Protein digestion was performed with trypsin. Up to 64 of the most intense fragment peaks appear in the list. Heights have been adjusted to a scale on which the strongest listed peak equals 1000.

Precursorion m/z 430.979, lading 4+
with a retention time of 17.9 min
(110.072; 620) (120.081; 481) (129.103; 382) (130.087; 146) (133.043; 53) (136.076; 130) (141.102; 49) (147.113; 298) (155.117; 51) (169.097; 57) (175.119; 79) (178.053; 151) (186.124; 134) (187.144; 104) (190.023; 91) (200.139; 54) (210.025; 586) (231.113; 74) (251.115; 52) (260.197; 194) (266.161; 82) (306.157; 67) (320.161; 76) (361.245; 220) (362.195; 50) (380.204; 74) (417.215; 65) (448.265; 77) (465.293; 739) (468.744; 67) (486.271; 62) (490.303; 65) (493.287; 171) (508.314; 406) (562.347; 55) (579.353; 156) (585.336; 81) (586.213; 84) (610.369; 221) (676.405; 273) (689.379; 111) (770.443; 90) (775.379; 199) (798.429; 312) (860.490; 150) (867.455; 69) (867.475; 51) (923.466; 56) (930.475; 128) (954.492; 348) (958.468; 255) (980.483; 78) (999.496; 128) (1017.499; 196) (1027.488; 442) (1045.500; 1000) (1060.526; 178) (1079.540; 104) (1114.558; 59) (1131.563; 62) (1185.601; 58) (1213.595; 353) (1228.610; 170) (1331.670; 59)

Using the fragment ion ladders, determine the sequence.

The precursor appears at m/z 430.979 with charge 4+; its neutral mass is 1719.887 Da.

The y ladder begins at 19.018 (water plus a proton) and is read from the C-terminus:
y1 147.113: +128.095 = K
y2 260.197: +113.084 = L/I
y3 361.245: +101.048 = T
y4 508.314: +147.069 = F
y5 579.353: +71.039 = A
y6 676.405: +97.052 = P
y8 923.466: +247.061 = perhaps C(+57.02) + S (order unknown)
y9 1060.526: +137.060 = H
y10 1131.563: +71.037 = A
y11 1228.610: +97.047 = P
Interval from the last y ion to the full peptide (MH+): 492.28 = unidentified residues

Series: b; read from: N-terminus; start: a proton (1.007):
b2 266.161: +265.154 = perhaps H + K (order unknown)
b3 380.204: +114.043 = N
b4 493.287: +113.083 = L/I
b(n) 958.468: +465.181 = unidentified residues
b(n) 1045.500: +87.032 = S
b(n) 1213.595: +168.095 = perhaps A + P (order unknown)

Between the cleavages of b 958.468 and y 923.466, by the precursor mass: 160.03 = C(+57.02)

Result: [gap 265.154]NLPAHC(cam)SPAFTLK, incomplete where a mass is shown. Mass does not tell L from I, so L stands for either.

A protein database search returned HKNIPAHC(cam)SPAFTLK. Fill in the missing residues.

265.154 Da is HK, whose residues add up to 265.154.
The whole peptide comes to 1719.888 Da, against 1719.887 measured.

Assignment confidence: confident
Annotated peaks:
| m/z | ion |
|---|---|
| 1045.500 | b9 |
| 465.293 | a4 |
| 110.072 | imm(H) |
| 120.081 | imm(F) |
| 1027.488 | b9-H2O |
| 508.314 | y4 |
| 129.103 | y1-H2O |
| 1213.595 | b11 |
| 147.113 | y1 |
| 676.405 | y6 |
| 958.468 | b8 |
| 361.245 | y3 |
| 1017.499 | a9 |
| 260.197 | y2 |
| 1060.526 | y9 |
| 493.287 | b4 |
| 1228.610 | y11 |
| 579.353 | y5 |
| 130.087 | y1-NH3 |
| 930.475 | a8 |
| 266.161 | b2 |
| 320.161 | b8³⁺ |
| 380.204 | b3 |
| 306.157 | internal PAH |
| 490.303 | y4-H2O |
| 417.215 | internal PAFT |
| 1131.563 | y10 |
| 1185.601 | a11 |
| 169.097 | internal PA |
| 923.466 | y8 |
| 133.043 | imm(C(cam)) |
| 362.195 | b3-H2O |
| 141.102 | internal PA-CO |